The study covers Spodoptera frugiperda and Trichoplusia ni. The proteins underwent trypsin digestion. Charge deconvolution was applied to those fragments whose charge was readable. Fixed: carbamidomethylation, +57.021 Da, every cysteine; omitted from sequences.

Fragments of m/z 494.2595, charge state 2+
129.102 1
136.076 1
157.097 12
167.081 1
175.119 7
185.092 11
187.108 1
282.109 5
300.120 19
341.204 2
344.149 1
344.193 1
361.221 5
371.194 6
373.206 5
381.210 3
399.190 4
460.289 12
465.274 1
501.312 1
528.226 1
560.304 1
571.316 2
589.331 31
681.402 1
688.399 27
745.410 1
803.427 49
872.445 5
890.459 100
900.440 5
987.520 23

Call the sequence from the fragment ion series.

The 2+ precursor ion, m/z 494.2595, has neutral mass 986.504 Da.

Start at 19.018 (water plus a proton) and follow the y series from the C-terminus:
y1 175.119: +156.101 = R
y3 361.221: +186.102 = a gap that could be S + V
y4 460.289: +99.068 = V
y5 589.331: +129.042 = E
y6 688.399: +99.068 = V
y7 803.427: +115.028 = D
y8 890.459: +87.032 = S
MH+ minus the last y ion: 97.05 = P

From a start of one proton (1.007), the b ions read from the N-terminal end:
b2 185.092: +184.085 = a gap that could be P + S
b3 300.120: +115.028 = D
b4 399.190: +99.070 = V
b5 528.226: +129.036 = E

Putting the steps together: PSDVEV[186.102 Da]R. This is not a full sequence.

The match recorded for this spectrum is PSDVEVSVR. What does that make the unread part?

- SV: calculated 186.100, observed 186.102
The whole peptide comes to 986.503 Da, against 986.504 measured.

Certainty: confident, 99%
Annotation:
y1 175.119
y3 361.221
y4 460.289
y5 589.331
y6 688.399
y7 803.427
y8 890.459
b2 185.092
b3 300.120
b4 399.190
b5 528.226
y3-NH3 344.193
y5-H2O 571.316
y8-H2O 872.445
b2-H2O 167.081
b3-H2O 282.109
a2 157.097
a4 371.194
VS internal 187.108